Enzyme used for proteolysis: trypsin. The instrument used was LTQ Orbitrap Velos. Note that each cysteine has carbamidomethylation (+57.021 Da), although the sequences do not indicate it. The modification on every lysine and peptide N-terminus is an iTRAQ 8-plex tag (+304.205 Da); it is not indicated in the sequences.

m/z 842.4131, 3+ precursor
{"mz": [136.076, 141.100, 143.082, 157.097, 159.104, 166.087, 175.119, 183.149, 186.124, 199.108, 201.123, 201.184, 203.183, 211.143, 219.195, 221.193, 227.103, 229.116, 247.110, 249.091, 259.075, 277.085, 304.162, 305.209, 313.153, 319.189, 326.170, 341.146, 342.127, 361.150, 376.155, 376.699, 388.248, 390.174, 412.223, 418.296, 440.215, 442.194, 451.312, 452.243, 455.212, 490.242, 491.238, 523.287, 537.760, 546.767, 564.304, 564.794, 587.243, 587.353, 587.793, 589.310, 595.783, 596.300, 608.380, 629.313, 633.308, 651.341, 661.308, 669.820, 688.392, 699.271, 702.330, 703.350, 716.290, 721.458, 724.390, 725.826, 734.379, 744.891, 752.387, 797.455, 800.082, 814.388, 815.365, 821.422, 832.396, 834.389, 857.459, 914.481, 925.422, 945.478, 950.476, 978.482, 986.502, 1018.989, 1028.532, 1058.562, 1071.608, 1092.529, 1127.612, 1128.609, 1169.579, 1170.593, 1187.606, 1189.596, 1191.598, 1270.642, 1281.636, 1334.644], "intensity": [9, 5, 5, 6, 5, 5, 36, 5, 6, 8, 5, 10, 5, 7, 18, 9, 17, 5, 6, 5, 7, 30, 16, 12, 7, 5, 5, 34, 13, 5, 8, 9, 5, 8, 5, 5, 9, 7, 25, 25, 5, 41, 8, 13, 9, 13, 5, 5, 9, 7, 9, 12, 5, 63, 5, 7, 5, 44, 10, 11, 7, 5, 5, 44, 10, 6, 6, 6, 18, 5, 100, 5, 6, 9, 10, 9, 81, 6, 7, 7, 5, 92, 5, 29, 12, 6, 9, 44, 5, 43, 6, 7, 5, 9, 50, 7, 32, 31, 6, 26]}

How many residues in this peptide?
A total of 18 residues.

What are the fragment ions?
y(1) 175.119 | int(TP) 199.108 | int(PE) 227.103 | int(VM[Oxidation]) 247.110 | int(M[Oxidation]E-CO) 249.091 | int(M[Oxidation]E-H2O) 259.075 | int(M[Oxidation]E) 277.085 | y(2) 304.162 | int(PEN) 341.146 | int(VM[Oxidation]E) 376.155 | int(PENV) 440.215 | int(TPEN) 442.194 | b(1) 452.243 | y(3) 490.242 | b(2) 523.287 | y(4) 589.310 | b(3) 651.341 | b(4)-CH4SO 688.392 | y(5) 703.350 | int(PENVM[Oxidation]E) 716.290 | b(4)-H2O 734.379 | b(4) 752.387 | y(6)-H2O 814.388 | y(6)-NH3 815.365 | y(6) 832.396 | y(7) 945.478 | b(6) 978.482 | b(7)-CH4SO 1028.532 | y(8) 1058.562 | b(7) 1092.529 | y(9) 1187.606 | b(8) 1191.598 | y(10)-CH4SO 1270.642 | y(10) 1334.644

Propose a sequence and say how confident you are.
* M[Oxidation]AQTPENVM[Oxidation]ELLENVWER (confidence 99%)

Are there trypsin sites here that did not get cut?
Missed cleavages: none.

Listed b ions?
b1, b2, b3, b4, b6, b7 and b8.

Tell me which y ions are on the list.
y1, y2, y3, y4, y5, y6, y7, y8, y9 and y10.